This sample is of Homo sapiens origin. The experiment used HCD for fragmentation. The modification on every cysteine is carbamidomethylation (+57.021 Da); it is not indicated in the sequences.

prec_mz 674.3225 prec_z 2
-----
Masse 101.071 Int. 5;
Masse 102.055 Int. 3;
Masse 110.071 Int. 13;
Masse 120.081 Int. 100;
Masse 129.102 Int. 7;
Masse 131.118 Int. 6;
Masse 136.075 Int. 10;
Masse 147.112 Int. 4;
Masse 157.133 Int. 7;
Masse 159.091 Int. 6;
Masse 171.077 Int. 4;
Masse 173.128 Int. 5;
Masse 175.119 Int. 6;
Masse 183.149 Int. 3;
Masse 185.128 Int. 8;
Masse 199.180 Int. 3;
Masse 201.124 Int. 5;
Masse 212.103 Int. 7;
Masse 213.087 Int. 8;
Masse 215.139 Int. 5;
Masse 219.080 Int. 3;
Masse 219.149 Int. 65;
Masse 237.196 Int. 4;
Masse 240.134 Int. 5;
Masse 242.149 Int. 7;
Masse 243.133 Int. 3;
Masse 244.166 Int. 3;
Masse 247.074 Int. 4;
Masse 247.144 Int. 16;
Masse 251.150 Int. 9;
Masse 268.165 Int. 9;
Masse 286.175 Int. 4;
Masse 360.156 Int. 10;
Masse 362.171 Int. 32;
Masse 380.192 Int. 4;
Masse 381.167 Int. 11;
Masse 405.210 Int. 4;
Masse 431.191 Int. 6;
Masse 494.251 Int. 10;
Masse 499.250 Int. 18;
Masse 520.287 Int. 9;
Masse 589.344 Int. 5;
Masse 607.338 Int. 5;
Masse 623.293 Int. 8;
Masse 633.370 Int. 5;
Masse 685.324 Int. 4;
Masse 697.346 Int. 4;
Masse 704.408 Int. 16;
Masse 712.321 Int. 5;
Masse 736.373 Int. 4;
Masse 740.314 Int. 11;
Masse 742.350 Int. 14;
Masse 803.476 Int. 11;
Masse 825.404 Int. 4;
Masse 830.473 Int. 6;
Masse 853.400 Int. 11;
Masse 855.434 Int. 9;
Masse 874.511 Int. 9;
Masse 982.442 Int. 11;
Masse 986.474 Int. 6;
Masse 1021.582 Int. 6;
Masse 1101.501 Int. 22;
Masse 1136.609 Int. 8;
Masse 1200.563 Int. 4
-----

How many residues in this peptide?
It has 11 residues.

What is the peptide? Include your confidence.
{"FVDMLGWHLET": 0.99}

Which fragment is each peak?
{"y4": 499.250, "y5": 685.324, "y6": 742.350, "y7": 855.434, "y9": 1101.501, "y10": 1200.563, "b2": 247.144, "b3": 362.171, "y1-H2O": 102.055, "a2": 219.149, "int. LE-CO": 215.139, "int. DM-CO": 219.080, "int. LE": 243.133, "int. DM": 247.074, "int. HL": 251.150, "int. DML": 360.156, "int. HLE": 380.192, "int. GWH": 381.167, "int. LGWH": 494.251, "Imm-H": 110.071, "Imm-F": 120.081, "Imm-W": 159.091}